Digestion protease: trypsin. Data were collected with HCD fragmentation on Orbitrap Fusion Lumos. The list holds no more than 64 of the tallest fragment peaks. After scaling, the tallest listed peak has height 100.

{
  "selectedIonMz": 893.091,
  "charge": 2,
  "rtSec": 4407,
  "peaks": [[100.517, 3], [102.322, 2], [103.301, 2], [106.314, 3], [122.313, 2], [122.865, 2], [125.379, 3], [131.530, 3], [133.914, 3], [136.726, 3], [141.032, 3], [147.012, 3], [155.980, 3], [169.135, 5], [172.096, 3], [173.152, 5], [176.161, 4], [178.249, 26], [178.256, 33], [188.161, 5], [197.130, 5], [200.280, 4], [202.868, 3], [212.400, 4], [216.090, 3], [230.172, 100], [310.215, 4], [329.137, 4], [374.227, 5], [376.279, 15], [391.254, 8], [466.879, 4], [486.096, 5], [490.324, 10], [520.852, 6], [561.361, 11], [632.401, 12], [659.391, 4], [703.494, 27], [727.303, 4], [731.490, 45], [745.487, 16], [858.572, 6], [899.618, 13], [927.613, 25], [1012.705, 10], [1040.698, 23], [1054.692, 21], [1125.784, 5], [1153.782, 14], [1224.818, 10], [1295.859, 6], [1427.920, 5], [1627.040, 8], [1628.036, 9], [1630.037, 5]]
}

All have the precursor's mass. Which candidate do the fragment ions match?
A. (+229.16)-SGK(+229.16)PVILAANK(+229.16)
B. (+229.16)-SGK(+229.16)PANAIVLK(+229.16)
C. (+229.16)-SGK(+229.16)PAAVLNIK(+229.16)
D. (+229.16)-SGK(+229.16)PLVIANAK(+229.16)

A, sequence (+229.16)-SGK(+229.16)PVILAANK(+229.16). How many b and y ions match? 15 for A, 4 for B, 4 for C and 11 for D.

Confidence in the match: firm, 99%
Peak labels: internal-PV-CO (169.14), internal-PV (197.13), tag ion (230.17), internal-PVI (310.22), b2 (374.23), y1 (376.28), y2 (490.32), b6^2 (520.85), y3 (561.36), y4 (632.40), a3 (703.49), b3 (731.49), y5 (745.49), y6 (858.57), a5 (899.62), b5 (927.61), a6 (1012.71), b6 (1040.70), y8 (1054.69), a7 (1125.78), b7 (1153.78), b8 (1224.82), b9 (1295.86)